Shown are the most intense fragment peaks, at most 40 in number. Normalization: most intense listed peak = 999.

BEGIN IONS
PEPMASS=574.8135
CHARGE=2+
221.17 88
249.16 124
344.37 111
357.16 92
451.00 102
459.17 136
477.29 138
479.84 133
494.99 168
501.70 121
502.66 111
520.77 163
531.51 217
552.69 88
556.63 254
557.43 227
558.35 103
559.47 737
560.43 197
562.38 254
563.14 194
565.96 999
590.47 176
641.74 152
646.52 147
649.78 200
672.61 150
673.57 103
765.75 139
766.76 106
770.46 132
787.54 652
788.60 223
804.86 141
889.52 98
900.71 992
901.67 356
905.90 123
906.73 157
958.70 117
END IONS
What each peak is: 559.47 (y5) | 672.61 (y6 +I) | 787.54 (y7 +D) | 900.71 (y8 +I) | 451.00 (y8(2+)) | 501.70 (y9(2+) +T) | 249.16 (b2 +FT) | 477.29 (b4 +ID) | 590.47 (b5 +I) | 889.52 (b8 +PSD) | 770.46 (y7-17) | 344.37 (b3-18) | 221.17 (a2) | 565.96 (precursor-18(2+)) | 560.43 (y5 M+1) | 788.60 (y7 M+1) | 901.67 (y8 M+1)
Putative peptide: FTIDIPSDIK
Chance of being right: 99%
PTMs: none
Theoretical neutral mass: 1147.6125 Da
Precursor mass error: -0.0 ppm
Intensity explained: 60%
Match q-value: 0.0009
Order not shown by the fragments: P6-D8, I9-K10

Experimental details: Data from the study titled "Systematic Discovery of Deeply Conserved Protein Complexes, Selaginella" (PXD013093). This sample is of Selaginella moellendorffii origin. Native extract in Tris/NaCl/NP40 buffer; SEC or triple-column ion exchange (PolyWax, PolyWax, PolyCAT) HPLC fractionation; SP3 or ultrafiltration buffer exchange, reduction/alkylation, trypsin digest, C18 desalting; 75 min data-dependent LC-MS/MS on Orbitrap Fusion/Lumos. Sample details: run type: fraction series; material: green tissue; extract: native protein extract, size exclusion chromatography; fraction: SEC fraction 12. The protease used was trypsin. Data acquired on Orbitrap Fusion Lumos. Fragment masses are of low resolution, good to about 0.5 m/z.